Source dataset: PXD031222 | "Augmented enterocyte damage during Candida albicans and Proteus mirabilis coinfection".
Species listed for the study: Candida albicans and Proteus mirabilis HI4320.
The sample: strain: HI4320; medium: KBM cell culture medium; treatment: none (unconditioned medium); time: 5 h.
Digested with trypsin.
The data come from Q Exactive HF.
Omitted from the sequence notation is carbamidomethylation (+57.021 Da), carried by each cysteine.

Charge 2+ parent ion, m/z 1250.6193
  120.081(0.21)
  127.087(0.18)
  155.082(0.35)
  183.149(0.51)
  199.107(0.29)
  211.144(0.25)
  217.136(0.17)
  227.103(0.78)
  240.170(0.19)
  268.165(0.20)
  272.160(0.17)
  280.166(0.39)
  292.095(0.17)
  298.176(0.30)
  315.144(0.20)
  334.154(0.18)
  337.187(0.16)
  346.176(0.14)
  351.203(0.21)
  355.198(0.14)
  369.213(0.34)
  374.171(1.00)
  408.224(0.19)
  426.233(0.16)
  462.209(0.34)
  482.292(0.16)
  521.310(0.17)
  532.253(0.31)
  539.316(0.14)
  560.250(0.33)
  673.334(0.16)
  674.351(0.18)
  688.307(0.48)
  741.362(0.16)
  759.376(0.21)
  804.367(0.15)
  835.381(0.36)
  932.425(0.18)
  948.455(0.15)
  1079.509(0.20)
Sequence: LMPEFWQFPTVSM[Oxidation]GLGPLSAIY [very low]
Annotated peaks:
F immonium 120.081
b8 1079.509
b7 932.425
a2 217.136
b6 804.367